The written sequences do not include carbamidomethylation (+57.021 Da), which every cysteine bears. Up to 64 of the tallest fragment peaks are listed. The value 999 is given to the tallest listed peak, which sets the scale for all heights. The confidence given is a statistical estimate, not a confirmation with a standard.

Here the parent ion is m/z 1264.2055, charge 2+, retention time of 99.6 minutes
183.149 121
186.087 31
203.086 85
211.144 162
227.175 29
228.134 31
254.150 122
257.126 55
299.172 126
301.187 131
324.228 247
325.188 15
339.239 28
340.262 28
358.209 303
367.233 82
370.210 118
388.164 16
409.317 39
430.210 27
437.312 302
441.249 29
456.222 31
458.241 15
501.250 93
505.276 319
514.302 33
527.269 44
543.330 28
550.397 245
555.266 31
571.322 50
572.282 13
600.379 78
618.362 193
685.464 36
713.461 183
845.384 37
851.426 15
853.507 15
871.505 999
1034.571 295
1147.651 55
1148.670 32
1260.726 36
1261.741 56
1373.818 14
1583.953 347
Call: MALNAASEGVPIILLYPGVIFGPGK (confidence 0.99)
PTMs: none; Elemental formula: C119H191N27O31S; Monoisotopic mass: 2526.3920 Da; Error: +1.8 ppm; Cleavages seen: 15 of 24; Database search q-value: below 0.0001
Peak identities:
183.149	internal PI-CO
186.087	internal NA
203.086	b2
211.144	internal PI
227.175	internal II
228.134	internal LN
254.150	internal GVP
257.126	internal NAA
299.172	internal ALN
301.187	y3
324.228	internal PII
340.262	internal IIL
358.209	y4
367.233	internal GVPI
370.210	internal ALNA
430.210	b4
437.312	internal PIIL
501.250	b5
505.276	y5
514.302	internal PGVIF
550.397	internal PIILL
555.266	b6-NH3
571.322	internal PGVIFG
572.282	b6
618.362	y6
713.461	internal PIILLY
845.384	b9
871.505	y9
1034.571	y10
1147.651	y11
1260.726	y12
1373.818	y13
1583.953	y15

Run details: Sample species: Arabidopsis thaliana. Conditions of this sample: strain: Col-0; material: roots; treatment: naphthyl acetic acid; dose: 5 µM; time: 3 days after treatment (17 days growth); medium: 0.3x Murashige and Skoog, 1% sucrose, liquid; extract: anti-GFP co-immunoprecipitation of crosslinked microsomes. The digest was prepared with trypsin. The experiment used Q Exactive as its mass spectrometer.